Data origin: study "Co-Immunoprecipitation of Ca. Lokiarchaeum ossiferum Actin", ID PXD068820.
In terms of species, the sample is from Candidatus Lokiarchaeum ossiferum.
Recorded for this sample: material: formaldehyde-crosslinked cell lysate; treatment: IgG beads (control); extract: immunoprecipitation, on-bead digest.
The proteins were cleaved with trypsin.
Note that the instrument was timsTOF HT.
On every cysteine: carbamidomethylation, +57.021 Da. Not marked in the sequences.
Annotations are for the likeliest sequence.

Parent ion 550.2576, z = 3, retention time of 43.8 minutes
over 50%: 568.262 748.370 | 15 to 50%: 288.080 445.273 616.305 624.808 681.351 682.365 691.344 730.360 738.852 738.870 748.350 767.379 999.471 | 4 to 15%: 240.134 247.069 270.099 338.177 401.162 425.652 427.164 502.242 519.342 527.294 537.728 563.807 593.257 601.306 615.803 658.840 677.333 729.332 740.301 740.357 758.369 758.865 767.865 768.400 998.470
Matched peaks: 288.08 b3 | 401.16 b4 | 445.27 y4 | 568.26 y10++ | 615.80 y11-H2O++ | 616.31 y11-NH3++ | 624.81 y11++ | 681.35 y12++ | 691.34 y6 | 730.36 y7-H2O | 738.87 y13++ | 748.37 y7 | 758.37 y14-H2O++ | 758.87 y14-NH3++ | 767.38 y14++ | 998.47 y9 | 999.47 y9 M+1
Best match: N[Deamidated]GDILHSYGDMNLAK
Estimated probability: 98%
PTMs: deamidation on N1; Formula: C70H109N19O25S; Calculated mass: 1647.7563 Da; Intensity explained: 61%; Bonds covered: 9 of 14; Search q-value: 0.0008; From protein: GDP-mannose 4,6-dehydratase (NEF87_004317, A0ABY6HWY8); Location: 275-289; Organism: Candidatus Lokiarchaeum